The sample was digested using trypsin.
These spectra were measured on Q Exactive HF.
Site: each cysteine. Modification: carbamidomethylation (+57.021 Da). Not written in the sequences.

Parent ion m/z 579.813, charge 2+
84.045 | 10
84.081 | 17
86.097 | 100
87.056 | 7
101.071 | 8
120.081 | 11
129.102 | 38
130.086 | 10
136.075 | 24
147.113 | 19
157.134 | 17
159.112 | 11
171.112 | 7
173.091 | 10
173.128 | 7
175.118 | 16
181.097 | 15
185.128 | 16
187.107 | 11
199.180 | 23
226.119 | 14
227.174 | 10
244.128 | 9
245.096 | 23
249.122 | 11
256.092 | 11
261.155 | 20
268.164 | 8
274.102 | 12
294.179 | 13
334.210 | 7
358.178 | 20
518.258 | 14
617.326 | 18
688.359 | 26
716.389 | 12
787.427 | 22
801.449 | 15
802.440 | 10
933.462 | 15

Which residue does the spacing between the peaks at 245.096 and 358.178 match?
The interval measures 113.082 and matches leucine or isoleucine (L/I), residue mass 113.084.

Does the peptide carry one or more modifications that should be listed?
Yes, the peptide is modified: oxidation on M1.

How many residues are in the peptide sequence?
11 residues long.

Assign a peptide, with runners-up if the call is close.
1) M[Oxidation]PLIAVGAENK: almost certain

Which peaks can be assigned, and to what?
147.113 (y1 +K); 261.155 (y2 +N); 518.258 (y5 +GAE); 617.326 (y6 +V); 688.359 (y7 +A); 801.449 (y8 +I); 245.096 (b2 +M[Oxidation]P); 358.178 (b3 +L); 129.102 (y1-H2O); 130.086 (y1-NH3); 244.128 (y2-NH3); 181.097 (b2-CH4SO); 294.179 (b3-CH4SO); 157.134 (int(IA-CO)); 171.112 (int(AV)); 185.128 (int(IA)); 199.180 (int(LI-CO)); 227.174 (int(LI)); 84.045 (imm. E-H2O); 84.081 (imm. K-NH3); 86.097 (imm. L/I); 87.056 (imm. N)